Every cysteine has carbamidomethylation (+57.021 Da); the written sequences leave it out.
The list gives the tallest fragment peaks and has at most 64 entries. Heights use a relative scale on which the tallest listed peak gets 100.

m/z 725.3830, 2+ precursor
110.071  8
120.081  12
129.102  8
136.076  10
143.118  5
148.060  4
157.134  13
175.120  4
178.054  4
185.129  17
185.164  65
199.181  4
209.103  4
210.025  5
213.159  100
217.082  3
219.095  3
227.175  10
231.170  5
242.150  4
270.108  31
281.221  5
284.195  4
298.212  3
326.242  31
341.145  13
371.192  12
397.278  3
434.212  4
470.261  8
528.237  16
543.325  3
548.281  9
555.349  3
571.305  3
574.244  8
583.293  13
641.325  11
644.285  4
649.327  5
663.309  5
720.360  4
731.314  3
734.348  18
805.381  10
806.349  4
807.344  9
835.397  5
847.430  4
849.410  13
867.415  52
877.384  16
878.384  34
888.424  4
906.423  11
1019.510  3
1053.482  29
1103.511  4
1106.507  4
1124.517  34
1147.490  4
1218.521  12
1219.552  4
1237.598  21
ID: VLLAGEPELHATAE (confidence 0.99)
PTMs: none; Elemental formula: C64H104N16O22; Calculated mass: 1448.7511 Da; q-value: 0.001; Organism: Amycolatopsis mediterranei; Peptide ends: one end was not made by the enzyme
Assignments:
y1	148.06
y2	219.10
y5	528.24
y6	641.33
y8	867.42
y8++	434.21
y10	1053.48
y11	1124.52
y12	1237.60
b2	213.16
b3	326.24
b4	397.28
y8-H2O	849.41
y11-H2O	1106.51
a2	185.16
int LA-CO	157.13
int LA	185.13
int LL-CO	199.18
int HA	209.10
int LL	227.18
int LAG	242.15
int LLA	298.21
int LAGE	371.19
int PELHA	548.28
int PELHAT	649.33
immonium H	110.07

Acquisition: The sample was sourced from Amycolatopsis mediterranei S699. Recorded for this sample: material: cells. The enzyme used for digestion was trypsin. Run on Q Exactive.